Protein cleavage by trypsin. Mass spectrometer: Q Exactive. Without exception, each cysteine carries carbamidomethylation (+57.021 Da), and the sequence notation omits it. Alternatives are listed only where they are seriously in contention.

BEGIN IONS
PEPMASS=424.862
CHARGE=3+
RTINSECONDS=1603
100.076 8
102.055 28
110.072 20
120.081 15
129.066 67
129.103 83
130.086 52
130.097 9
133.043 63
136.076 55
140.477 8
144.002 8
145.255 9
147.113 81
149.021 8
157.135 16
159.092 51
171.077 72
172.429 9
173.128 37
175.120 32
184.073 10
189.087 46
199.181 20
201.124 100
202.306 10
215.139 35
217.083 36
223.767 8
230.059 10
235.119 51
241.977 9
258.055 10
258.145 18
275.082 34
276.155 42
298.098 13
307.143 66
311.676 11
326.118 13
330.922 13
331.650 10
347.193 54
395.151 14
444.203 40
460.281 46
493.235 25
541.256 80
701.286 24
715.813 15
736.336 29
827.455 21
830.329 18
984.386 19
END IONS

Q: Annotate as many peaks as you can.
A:
- y1, 147.113
- y2, 307.143
- y3, 444.203
- y4, 541.256
- y5, 701.286
- y6, 830.329
- b2, 217.083
- y1-H2O, 129.103
- y1-NH3, 130.086
- a2, 189.087
- internal CPH, 395.151
- immonium E, 102.055
- immonium H, 110.072
- immonium C(cam), 133.043

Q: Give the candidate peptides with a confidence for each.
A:
#1 TDILECPHCK 99%

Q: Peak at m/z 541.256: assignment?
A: m/z: 541.256 | Ion: y4 | Description: the last 4 residues (PHCK), charge 1+